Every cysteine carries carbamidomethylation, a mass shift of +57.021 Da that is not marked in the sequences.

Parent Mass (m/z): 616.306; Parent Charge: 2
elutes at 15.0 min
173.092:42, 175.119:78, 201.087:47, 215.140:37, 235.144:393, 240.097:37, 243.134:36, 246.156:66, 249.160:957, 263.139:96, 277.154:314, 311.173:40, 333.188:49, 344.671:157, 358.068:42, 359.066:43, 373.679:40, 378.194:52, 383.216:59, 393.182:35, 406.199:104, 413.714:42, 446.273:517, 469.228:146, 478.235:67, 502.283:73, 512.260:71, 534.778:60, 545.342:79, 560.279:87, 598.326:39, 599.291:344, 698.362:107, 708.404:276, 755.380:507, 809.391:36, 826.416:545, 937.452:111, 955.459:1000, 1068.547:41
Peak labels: 955.459 = y9 | 249.160 = a2 | 826.416 = y8 | 755.380 = y7 | 599.291 = y5 | 277.154 = b2 | 469.228 = y9-H2O 2+ | 937.452 = y9-H2O | 698.362 = y6 | 406.199 = b3 | 175.119 = y1 | 512.260 = y4 | 478.235 = y9 2+ | 246.156 = y2 | 534.778 = y10 2+ | 383.216 = y3 | 378.194 = y7 2+ | 201.087 = int(EA) | 173.092 = int(EA-CO) | 413.714 = y8 2+ | 1068.547 = y10 | 215.140 = int(IE-CO) | 243.134 = int(IE) | 809.391 = y8-NH3
Sequence: YIEAGVSEHAR (high)
Modifications: none
Calculated monoisotopic mass: 1230.5993 Da
Bonds covered: 10 of 10

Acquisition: Species: Nicotiana benthamiana. Conditions of this sample: material: leaf; treatment: biotin labelling; time: 30 min; extract: streptavidin enrichment of biotinylated proteins. Digestion protease: trypsin. Run on Q Exactive, fragmented with HCD.